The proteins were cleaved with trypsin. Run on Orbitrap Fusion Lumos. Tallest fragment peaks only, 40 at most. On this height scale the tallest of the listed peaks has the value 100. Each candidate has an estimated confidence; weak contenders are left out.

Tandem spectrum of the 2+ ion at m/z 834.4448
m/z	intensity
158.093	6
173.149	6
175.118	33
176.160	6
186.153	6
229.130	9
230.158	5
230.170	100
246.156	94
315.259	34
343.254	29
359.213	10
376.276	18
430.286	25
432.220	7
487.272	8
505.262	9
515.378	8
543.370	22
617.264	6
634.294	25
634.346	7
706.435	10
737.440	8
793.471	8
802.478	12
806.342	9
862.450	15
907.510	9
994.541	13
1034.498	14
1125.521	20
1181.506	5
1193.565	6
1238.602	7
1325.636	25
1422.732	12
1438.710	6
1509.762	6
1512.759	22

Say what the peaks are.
[(175.118, "y1"), (246.156, "y2"), (432.220, "y4"), (1125.521, "y10"), (1238.602, "y11"), (1325.636, "y12"), (343.254, "b1"), (430.286, "b2"), (543.370, "b3"), (706.435, "b4"), (793.471, "b5"), (907.510, "b6"), (994.541, "b7"), (1422.732, "b11"), (158.093, "y1-NH3"), (229.130, "y2-NH3"), (315.259, "a1"), (515.378, "a3"), (230.170, "intact tag")]

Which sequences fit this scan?
(tmt)-ISIYSNSLEADAR
Confidence: 99%

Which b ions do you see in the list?
b1, b2, b3, b4, b5, b6, b7 and b11.